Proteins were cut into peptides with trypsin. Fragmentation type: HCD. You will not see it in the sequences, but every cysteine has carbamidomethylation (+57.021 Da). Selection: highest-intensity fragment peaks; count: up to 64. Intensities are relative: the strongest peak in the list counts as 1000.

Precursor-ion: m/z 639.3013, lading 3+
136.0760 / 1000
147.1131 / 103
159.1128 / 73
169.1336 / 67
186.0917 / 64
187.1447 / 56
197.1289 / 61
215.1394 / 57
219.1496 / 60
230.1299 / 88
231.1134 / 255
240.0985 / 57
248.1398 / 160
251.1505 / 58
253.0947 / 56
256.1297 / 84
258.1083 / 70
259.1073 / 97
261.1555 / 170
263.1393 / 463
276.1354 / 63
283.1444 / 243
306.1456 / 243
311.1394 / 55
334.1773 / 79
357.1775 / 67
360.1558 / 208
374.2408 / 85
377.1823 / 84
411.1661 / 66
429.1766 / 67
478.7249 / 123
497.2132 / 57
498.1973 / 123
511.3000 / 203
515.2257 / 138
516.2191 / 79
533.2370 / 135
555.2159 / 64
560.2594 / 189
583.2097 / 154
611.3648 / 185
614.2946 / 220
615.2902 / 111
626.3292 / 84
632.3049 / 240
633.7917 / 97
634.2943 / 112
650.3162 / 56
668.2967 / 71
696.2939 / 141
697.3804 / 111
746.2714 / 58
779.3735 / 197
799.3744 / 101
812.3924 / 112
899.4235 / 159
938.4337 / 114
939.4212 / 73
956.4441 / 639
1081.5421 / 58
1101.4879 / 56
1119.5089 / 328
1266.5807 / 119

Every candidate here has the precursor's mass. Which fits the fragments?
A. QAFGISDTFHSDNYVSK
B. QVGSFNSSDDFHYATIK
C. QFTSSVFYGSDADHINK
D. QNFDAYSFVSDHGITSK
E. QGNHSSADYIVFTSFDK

C.

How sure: near certain
Peak identities:
- 136.0760: imm Y
- 147.1131: y1
- 248.1398: a2
- 251.1505: internal-HI
- 253.0947: internal-DH
- 259.1073: b2-NH3
- 261.1555: y2
- 276.1354: b2
- 283.1444: internal-FY-CO
- 311.1394: internal-FY
- 334.1773: internal-SVF
- 360.1558: b3-NH3
- 374.2408: y3
- 377.1823: b3
- 478.7249: y9²⁺
- 511.3000: y4
- 533.2370: b5-H2O
- 560.2594: y10²⁺
- 626.3292: y5
- 632.3049: b6-H2O
- 633.7917: y11²⁺
- 634.2943: y11²⁺ M+1
- 650.3162: b6
- 779.3735: b7-H2O
- 812.3924: y7
- 899.4235: y8
- 938.4337: y9-H2O
- 939.4212: y9-NH3
- 956.4441: y9
- 1119.5089: y10
- 1266.5807: y11